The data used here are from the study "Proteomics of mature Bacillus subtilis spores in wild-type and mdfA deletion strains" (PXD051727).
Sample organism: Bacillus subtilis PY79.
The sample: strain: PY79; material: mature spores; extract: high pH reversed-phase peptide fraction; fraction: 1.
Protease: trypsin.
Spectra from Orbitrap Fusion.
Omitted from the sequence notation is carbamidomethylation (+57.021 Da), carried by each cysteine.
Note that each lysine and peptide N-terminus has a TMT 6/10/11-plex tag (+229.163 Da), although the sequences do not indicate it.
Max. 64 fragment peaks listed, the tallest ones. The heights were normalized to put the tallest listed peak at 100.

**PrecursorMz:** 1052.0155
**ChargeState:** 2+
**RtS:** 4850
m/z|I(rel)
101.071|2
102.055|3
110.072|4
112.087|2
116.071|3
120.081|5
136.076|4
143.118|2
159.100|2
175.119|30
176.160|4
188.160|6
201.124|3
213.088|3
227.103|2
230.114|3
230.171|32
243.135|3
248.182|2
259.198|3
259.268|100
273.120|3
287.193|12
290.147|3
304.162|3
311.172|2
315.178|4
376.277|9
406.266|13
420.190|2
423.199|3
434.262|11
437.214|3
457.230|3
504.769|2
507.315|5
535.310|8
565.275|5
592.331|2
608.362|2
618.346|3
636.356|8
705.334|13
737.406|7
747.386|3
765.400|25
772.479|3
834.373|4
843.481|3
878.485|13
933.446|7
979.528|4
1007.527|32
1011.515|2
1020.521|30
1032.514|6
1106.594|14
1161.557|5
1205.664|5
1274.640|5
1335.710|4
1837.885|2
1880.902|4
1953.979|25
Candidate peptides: {"GFTTELEVVEGM(+15.99)QFDR": "confident"}
Modified residues: oxidation on M12
Mass error: -1.4 ppm
Intensity explained: 56%
Cleavages seen: 13 of 15
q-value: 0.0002
Neutral mass: 2102.016 Da
Order taken from the database: E10-M12
Assignments:
* 175.119 = y1
* 290.147 = y2
* 437.214 = y3
* 565.275 = y4
* 287.193 = b1
* 434.262 = b2
* 535.310 = b3
* 636.356 = b4
* 765.400 = b5
* 878.485 = b6
* 1007.527 = b7
* 1106.594 = b8
* 1205.664 = b9
* 273.120 = y2-NH3
* 420.190 = y3-NH3
* 705.334 = y6-CH4SO
* 834.373 = y7-CH4SO
* 933.446 = y8-CH4SO
* 1032.514 = y9-CH4SO
* 1161.557 = y10-CH4SO
* 1274.640 = y11-CH4SO
* 618.346 = b4-H2O
* 747.386 = b5-H2O
* 259.198 = a1
* 406.266 = a2
* 507.315 = a3
* 608.362 = a4
* 737.406 = a5
* 979.528 = a7
* 457.230 = int EVVE
* 101.071 = imm(Q)
* 102.055 = imm(E)
* 112.087 = imm(R-NH3)
* 120.081 = imm(F)
* 230.171 = intact tag